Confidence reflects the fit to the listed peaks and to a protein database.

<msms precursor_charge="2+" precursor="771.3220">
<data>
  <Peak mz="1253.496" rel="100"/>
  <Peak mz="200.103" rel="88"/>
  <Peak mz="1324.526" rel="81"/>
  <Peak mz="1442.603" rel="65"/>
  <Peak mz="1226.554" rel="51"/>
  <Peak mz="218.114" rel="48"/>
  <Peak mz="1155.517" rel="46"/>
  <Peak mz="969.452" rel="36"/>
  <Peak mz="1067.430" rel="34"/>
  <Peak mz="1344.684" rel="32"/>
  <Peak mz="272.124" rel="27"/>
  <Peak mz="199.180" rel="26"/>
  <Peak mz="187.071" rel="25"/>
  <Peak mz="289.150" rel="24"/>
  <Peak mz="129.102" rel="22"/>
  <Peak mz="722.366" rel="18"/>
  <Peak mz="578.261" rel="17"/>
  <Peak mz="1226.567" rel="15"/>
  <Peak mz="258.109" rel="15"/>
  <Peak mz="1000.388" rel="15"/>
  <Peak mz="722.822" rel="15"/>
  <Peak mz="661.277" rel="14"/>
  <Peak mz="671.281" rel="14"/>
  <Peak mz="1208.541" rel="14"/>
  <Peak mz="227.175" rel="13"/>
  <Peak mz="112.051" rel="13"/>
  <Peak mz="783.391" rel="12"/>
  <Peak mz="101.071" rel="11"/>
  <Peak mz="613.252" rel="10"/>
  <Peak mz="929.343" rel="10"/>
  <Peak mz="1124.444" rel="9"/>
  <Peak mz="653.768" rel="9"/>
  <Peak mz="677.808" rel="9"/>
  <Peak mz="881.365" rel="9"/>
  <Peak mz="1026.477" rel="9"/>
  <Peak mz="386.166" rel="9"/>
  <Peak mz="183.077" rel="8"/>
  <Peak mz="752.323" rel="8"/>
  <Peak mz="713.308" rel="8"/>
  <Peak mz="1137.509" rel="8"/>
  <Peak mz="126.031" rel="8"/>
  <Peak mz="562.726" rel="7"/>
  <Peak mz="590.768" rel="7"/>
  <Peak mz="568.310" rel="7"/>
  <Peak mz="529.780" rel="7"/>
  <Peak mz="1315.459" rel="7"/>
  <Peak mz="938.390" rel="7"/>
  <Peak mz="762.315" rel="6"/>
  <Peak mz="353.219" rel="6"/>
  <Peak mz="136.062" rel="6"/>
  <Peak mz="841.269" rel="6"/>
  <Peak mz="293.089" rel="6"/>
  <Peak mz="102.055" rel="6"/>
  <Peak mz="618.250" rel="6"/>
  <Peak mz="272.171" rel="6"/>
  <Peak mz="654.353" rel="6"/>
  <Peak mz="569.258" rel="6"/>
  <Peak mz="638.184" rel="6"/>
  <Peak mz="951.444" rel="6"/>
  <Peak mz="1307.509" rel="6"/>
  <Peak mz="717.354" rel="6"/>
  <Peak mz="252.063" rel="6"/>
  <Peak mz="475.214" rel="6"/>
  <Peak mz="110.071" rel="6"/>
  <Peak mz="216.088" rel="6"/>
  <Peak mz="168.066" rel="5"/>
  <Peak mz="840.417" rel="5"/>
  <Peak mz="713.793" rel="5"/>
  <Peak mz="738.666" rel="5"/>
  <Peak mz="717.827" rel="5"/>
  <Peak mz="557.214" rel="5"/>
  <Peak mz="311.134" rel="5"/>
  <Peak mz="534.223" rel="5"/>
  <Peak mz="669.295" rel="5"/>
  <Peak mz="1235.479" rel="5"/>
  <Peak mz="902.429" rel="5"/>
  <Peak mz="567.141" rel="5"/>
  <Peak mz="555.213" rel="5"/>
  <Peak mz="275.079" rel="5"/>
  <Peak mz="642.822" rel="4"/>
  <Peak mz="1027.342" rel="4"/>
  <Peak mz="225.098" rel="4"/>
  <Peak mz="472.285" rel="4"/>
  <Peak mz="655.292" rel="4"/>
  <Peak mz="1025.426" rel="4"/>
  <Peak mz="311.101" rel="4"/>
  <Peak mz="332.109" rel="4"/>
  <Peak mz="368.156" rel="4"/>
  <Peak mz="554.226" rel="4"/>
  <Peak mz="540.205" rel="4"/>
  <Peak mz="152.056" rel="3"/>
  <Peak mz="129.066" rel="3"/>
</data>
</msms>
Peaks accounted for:
101.07: imm(Q)
102.06: imm(E)
187.07: int(EG)
199.18: a2
200.10: y2-H2O
218.11: y2
227.18: b2
258.11: int(GEA)
272.12: y3-NH3
289.15: y3
386.17: int(GEAQ)
475.21: y5
534.22: b9++
562.73: b10++
578.26: b11-H3PO4++
618.25: b11-H2O++
653.77: b12-H2O++
654.35: b6-H3PO4
661.28: y7
677.81: b13-H3PO4++
752.32: b6
762.32: precursor-H2O++
783.39: b7-H3PO4
840.42: b8-H3PO4
881.37: b7
938.39: b8
969.45: b9-H3PO4
1026.48: b10-H3PO4
1067.43: b9
1124.44: b10
1155.52: b11-H3PO4
1226.55: b12-H3PO4
1235.48: b11-H2O
1253.50: b11
1307.51: b12-NH3
1315.46: y12
1324.53: b12
Rank 1: LLKS(ph)DDEGEGEAQA
Match probability: 99%
Could also be: none
Precursor error: +0.0 ppm
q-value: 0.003
Observed mass: 1540.629 Da
Specificity: one end was not made by the enzyme
Stretches of unproven order: K3-D6, Q13-A14

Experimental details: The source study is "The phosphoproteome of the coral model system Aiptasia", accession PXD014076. The origin of the sample is Exaiptasia diaphana. Recorded for this sample: material: whole anemones; extract: TiO2 phosphopeptide enrichment after high pH fractionation. The protein sample was treated with trypsin for digestion. Multiply charged fragments may be listed at their singly charged m/z, since the data were charge-deconvoluted.